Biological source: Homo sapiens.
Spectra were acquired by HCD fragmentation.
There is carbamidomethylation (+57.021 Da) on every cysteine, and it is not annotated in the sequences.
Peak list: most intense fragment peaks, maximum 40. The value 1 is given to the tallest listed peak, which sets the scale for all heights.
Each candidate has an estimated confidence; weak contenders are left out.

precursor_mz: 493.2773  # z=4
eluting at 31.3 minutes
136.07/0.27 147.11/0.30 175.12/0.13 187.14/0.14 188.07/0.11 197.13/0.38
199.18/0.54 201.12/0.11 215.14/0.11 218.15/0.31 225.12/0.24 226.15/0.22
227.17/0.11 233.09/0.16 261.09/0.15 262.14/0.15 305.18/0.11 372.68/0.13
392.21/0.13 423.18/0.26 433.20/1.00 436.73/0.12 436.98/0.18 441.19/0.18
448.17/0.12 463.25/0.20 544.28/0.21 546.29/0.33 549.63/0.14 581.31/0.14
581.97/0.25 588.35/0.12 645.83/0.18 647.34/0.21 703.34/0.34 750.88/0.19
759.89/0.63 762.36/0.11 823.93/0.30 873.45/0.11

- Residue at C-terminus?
  The residue is lysine (K).

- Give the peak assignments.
  147.11 y1 | 199.18 a2 | 201.12 y2-NH3 | 218.15 y2 | 226.15 internal-PK | 227.17 b2 | 305.18 y3 | 392.21 y4 | 436.73 y16++++ | 436.98 y16++++ M+1 | 463.25 y5 | 549.63 y15+++ | 581.31 y11++ | 581.97 y16+++ | 645.83 y12++ | 703.34 y13++ | 750.88 y14-H2O++ | 759.89 y14++ | 823.93 y15++

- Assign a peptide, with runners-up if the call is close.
    LLPKLDELRDEGKASSAK	confident